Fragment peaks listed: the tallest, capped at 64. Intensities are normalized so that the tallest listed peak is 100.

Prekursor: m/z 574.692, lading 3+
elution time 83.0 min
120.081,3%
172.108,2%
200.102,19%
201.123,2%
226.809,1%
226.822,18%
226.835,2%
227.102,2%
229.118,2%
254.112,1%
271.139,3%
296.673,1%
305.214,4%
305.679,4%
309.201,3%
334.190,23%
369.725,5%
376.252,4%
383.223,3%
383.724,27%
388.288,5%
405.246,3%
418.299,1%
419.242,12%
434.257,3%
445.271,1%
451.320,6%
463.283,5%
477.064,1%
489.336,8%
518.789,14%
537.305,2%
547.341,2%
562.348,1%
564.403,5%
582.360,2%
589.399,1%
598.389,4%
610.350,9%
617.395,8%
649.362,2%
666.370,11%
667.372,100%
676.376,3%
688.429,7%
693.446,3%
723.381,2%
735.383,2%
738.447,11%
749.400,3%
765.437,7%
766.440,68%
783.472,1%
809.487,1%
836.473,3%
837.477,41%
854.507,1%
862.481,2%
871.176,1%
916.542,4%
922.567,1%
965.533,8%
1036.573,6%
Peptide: (tmtpro)-AIQAIDIEK(tmtpro)L 0.90
PTMs: a TMTpro tag on the N-terminus and a TMTpro tag on K9; Molecular formula: C66[13C]14H138N14[15N]4O22; Share of listed intensity explained: 9%; Backbone bonds with an ion: 7 of 9; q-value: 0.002; Order not shown by the fragments: I5-D6, K9-L10
Fragment ions:
- 617.395: b(3)
- 489.336: b(2)
- 688.429: b(4)
- 564.403: y(2)
- 376.252: b(1)
- 916.542: b(6)
- 305.214: whole tag
- 693.446: y(3)
- 589.399: a(3)

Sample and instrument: Enzyme: trypsin. Acquired on Orbitrap Fusion Lumos.